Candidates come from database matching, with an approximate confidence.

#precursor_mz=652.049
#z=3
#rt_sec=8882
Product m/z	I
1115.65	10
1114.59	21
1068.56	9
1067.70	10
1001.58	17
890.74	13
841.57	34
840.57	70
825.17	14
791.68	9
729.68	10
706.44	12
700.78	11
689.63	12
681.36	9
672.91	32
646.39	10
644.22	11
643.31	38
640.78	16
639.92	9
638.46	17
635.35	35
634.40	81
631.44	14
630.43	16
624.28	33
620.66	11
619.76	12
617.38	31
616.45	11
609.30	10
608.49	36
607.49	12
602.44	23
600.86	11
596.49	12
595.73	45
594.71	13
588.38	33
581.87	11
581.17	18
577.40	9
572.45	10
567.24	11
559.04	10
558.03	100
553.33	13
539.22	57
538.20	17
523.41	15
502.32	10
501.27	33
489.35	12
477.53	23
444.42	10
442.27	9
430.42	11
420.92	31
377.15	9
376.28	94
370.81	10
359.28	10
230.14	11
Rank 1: [+229.1629]-IGENPFNLPLQTLIR
Confidence in the match: 0.99
Other contenders: none
Modifications: a TMT 6/10/11-plex tag on the N-terminus
Elemental formula: C87[13C]4H149N22[15N]O24
Share of listed intensity explained: 34%
Backbone bonds with an ion: 7 of 14
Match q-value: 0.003
Protein's organism: Homo sapiens
Measured neutral mass: 1953.125 Da
Identified fragments:
b8++	558.03
y7+	840.57
b4+	643.31
y7+ M+1	841.57
b7++ or a3+	501.27
y7++	420.92
y8++	477.53
b8+	1114.59
b7+	1001.58
y5+	630.43
b13-H2O++	825.17
b14++	890.74
b4+ M+1	644.22
y4+	502.32
y9+	1067.70
b8+ M+1	1115.65
precursor-H2O+++	646.39
y9+ M+1	1068.56

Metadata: Organism(s): Homo sapiens. The sample: fraction: 5. The proteins underwent trypsin digestion. MS2 spectra: CID, acquired on Orbitrap Fusion Lumos. The fragment scans are low resolution (about ±0.5 m/z).